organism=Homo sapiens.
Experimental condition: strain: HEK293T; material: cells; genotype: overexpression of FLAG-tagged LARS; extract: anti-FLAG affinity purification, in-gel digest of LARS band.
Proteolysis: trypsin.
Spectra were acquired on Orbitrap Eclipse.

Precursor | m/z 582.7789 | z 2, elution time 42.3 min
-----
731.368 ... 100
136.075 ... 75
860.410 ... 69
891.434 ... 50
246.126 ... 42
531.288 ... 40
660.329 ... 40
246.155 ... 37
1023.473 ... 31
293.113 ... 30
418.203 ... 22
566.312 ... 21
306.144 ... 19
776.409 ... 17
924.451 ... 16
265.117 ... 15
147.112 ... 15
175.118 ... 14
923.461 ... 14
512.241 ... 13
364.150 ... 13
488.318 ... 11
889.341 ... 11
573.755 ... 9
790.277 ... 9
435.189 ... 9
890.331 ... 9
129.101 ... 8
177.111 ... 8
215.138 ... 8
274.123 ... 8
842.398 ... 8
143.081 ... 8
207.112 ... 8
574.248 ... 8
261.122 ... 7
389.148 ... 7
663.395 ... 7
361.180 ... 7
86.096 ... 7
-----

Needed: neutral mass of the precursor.
By the relation M = (m/z − 1.00728) × 2, M is 1163.543 Da.

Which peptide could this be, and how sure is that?
1) C[Carbamidomethyl]LDC[Carbamidomethyl]QTVIR [confident]

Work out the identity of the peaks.
891.43: y7, 246.13: a2, 776.41: y6, 175.12: y1, 488.32: y4, 274.12: b2, 389.15: b3, 86.10: immonium L/I

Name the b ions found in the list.
b2 and b3.

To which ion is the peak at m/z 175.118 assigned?
m/z 175.118 is labelled y1, which refers to the last residue (R), charge 1+.

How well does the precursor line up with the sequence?
Referenced to the computed m/z of 582.7786, the error is +0.5 ppm.

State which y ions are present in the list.
y1, y4, y6 and y7.